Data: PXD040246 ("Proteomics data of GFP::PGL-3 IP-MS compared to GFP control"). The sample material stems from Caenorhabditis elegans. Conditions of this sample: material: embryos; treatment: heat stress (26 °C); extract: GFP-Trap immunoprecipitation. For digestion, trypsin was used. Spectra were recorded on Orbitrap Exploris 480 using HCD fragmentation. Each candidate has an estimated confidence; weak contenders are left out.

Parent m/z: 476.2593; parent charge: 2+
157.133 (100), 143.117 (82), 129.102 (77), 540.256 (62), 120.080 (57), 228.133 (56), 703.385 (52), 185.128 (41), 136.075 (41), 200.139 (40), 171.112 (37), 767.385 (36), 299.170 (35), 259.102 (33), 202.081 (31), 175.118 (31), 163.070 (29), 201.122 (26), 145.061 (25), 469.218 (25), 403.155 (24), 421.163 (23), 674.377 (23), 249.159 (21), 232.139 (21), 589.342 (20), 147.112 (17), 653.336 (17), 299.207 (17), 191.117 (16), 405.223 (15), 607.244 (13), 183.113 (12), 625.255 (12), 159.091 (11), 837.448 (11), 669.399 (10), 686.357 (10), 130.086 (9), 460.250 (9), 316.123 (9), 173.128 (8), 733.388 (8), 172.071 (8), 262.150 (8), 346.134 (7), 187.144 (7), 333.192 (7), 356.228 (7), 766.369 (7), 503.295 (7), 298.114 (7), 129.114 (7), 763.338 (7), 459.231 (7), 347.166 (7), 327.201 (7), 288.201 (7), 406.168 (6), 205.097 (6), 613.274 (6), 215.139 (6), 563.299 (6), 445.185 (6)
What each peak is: [(175.118, "y1+ +R"), (469.218, "y3+ +FM[Oxidation]"), (540.256, "y4+ +A"), (653.336, "y5+ +I"), (767.385, "y6+ +N"), (185.128, "b2+ +AL"), (299.170, "b3+ +N"), (405.223, "y3-CH4SO+"), (589.342, "y5-CH4SO+"), (703.385, "y6-CH4SO+"), (157.133, "a2+"), (120.080, "Imm-F"), (129.114, "Imm-R")]
Leading candidate: ALNIAFM[Oxidation]R (98%)
Modifications: oxidation on M7
Precursor mass error: +3.4 ppm
Explained intensity: 36%
From protein: DNA mismatch repair protein (msh-6, Q9N3T8)
Species: Caenorhabditis elegans
Measured neutral mass: 950.504 Da
Order not shown by the fragments: A1-L2, F6-M7